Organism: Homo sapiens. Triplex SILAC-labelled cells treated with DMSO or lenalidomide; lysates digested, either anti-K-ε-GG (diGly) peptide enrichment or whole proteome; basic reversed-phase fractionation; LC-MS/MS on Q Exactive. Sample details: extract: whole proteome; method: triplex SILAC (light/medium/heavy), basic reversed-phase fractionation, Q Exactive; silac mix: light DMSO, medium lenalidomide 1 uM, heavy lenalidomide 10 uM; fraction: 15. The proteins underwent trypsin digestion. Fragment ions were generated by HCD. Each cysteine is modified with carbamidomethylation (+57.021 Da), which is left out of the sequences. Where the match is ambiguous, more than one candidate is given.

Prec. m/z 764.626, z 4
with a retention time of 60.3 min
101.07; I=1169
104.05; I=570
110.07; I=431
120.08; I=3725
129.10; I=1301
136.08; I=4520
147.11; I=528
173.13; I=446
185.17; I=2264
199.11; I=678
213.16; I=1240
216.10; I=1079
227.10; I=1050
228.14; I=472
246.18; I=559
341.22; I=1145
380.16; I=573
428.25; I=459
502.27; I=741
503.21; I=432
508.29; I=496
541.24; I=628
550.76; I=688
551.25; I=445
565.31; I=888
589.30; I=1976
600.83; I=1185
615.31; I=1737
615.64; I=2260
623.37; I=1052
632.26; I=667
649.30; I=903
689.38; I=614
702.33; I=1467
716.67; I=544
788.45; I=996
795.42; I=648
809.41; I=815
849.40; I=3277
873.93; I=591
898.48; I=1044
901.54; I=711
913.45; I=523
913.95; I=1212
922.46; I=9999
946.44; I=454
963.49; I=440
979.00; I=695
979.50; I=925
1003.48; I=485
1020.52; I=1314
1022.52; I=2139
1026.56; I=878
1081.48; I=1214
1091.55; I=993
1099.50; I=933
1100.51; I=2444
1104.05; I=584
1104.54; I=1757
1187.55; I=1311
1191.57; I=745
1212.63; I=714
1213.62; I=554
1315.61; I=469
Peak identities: y1 +K = 147.11, y5 = 623.37, y8 +SST = 898.48, y9 +K = 1026.56, y13 2+ = 809.41, y14 2+ +E = 873.93, y15 2+ +P = 922.46, y15 3+ = 615.31, y16 2+ +L = 979.00, y17 2+ +S = 1022.52, y18 2+ +Y = 1104.05, b6 = 702.33, b7 +F = 849.40, b9 +YS = 1099.50, y1-H2O = 129.10, y15-H2O 2+ = 913.45, y15-NH3 2+ = 913.95, b9-H2O = 1081.48, b9-H2O 2+ = 541.24, internal TP = 199.11, internal PE = 227.10, internal PEFEE = 632.26, imm. Q = 101.07, imm. M = 104.05, imm. H = 110.07, imm. F = 120.08, imm. Y = 136.08, y15 3+ M+1 = 615.64, y16 2+ M+1 = 979.50
Peptide matches:
1) NKQEMAFYSLPEFEEWKSSTPNHKK	high
Theoretical neutral mass: 3054.4546 Da; Source protein: DNA topoisomerase 2-alpha (TOP2A, P11388); Location: 583-607; Organism: Homo sapiens; Measured neutral mass: 3054.475 Da; Stretches of unproven order: N1-A6, F13-W16, S18-T20, P21-K24